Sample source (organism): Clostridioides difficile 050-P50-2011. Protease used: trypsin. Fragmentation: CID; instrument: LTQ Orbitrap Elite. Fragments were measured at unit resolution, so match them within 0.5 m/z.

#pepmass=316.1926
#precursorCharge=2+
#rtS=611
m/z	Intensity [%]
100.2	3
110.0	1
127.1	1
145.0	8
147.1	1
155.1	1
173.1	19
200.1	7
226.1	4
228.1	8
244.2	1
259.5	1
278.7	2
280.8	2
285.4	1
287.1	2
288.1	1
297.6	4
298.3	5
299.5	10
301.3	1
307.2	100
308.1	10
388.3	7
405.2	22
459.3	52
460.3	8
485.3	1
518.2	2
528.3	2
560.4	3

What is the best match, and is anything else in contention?
#1 ATAGALK | very strong, 99%

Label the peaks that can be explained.
145.0: a(2), 173.1: b(2), 226.1: b(3)-H2O, 307.2: prec-H2O++, 388.3: y(4), 459.3: y(5), 460.3: y(5) isotope, 560.4: y(6)

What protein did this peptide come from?
Uncharacterized protein (SAMEA1402366_03652, A0AB74R8F5), residues 38 to 44 (other genes whose proteins hold it: 3).

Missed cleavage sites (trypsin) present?
The peptide contains none.

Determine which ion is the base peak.
m/z 307.2: prec-H2O++, the whole peptide after loss of water.

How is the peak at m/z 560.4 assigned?
You are looking at y(6) at m/z 560.4, which corresponds to the last 6 residues (TAGALK), charge 1+.